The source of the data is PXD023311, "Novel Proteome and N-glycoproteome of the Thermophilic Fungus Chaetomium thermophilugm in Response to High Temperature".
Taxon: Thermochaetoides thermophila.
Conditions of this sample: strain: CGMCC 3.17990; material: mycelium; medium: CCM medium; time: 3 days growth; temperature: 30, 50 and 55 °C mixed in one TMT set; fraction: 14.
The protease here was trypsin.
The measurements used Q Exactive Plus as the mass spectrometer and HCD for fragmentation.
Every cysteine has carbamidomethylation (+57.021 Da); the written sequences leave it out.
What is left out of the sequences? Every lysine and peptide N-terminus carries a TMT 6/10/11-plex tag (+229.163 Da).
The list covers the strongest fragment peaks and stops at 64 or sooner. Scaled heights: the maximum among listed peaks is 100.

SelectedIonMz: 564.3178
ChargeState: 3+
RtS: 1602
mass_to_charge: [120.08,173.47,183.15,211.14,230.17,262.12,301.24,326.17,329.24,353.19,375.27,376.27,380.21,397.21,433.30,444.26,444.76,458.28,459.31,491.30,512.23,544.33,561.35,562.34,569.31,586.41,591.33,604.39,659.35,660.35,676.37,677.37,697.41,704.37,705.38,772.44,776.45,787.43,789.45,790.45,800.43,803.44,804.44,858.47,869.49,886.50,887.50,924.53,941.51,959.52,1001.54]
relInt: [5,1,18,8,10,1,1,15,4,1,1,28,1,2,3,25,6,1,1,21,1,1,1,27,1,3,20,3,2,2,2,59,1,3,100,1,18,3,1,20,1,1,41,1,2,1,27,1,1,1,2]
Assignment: VDFNVPLDADK
Reliability: 99%
Molecular formula: C71[13C]8H125N15[15N]2O23 | Explained intensity: 91% | Bond coverage: 10 of 10 | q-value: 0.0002 | Protein match: Phosphoglycerate kinase (CTHT_0037370, G0S7X8) | Taxon: Chaetomium thermophilum | Precursor neutral mass: 1689.932 Da
Ion assignments:
  120.08 F immonium
  183.15 internal-PL-CO
  211.14 internal-PL
  230.17 intact tag
  262.12 internal-FN
  301.24 a1
  326.17 internal-PLD
  329.24 b1
  376.27 y1
  397.21 internal-PLDA
  444.26 b2
  491.30 y2
  512.23 internal-PLDAD
  544.33 y3-H2O
  562.34 y3
  591.33 b3
  659.35 y4-H2O
  677.37 y4
  705.38 b4
  772.44 y5-H2O
  776.45 a5
  790.45 y5
  804.44 b5
  869.49 y6-H2O
  887.50 y6